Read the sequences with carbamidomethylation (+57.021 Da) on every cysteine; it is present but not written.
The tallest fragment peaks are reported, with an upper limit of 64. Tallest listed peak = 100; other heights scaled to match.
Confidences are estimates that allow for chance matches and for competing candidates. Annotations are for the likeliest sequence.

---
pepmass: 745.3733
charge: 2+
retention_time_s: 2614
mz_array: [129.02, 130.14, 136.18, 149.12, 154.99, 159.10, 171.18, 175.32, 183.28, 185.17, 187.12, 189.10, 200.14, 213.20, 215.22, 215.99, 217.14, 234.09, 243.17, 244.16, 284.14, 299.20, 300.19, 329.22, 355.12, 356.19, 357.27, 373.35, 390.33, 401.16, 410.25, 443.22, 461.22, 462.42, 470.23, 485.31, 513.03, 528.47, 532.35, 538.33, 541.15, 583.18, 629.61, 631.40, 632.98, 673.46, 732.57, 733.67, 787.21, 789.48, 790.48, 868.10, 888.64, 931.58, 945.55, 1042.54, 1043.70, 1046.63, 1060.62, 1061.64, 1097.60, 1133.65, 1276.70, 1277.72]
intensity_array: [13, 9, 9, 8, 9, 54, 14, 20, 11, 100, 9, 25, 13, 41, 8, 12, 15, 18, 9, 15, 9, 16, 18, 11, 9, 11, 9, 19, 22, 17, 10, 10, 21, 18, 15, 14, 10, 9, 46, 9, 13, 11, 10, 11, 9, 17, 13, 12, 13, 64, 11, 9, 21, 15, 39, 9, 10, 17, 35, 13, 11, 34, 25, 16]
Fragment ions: 175.32 y1 +R; 373.35 y3 +VV; 673.46 y6 +GQD; 888.64 y8 +TN; 945.55 y9 +G; 1046.63 y10 +T; 1133.65 y11 +S; 171.18 b2 +AV; 357.27 b3 +W; 329.22 a3; 789.48 a8; 159.10 Imm-W
Candidates:
1. AVWSTGTNGQDVVR (firm)
Chemical formula: C63H100N20O22
Bonds covered: 8 of 13
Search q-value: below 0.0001
Protein: LysM domain protein (MSMEI_3575, I7FMU4)
Position in protein: 42-55
Neutral mass: 1488.732 Da
Order not fixed by the main ion series: A1-V2, T7-N8, G9-D11

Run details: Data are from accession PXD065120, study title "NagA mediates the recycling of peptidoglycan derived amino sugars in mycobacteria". The origin of the sample is Mycolicibacterium smegmatis. Protein digestion was performed with trypsin. MS instrument: Orbitrap Fusion. Fragment tolerance: 0.5 m/z.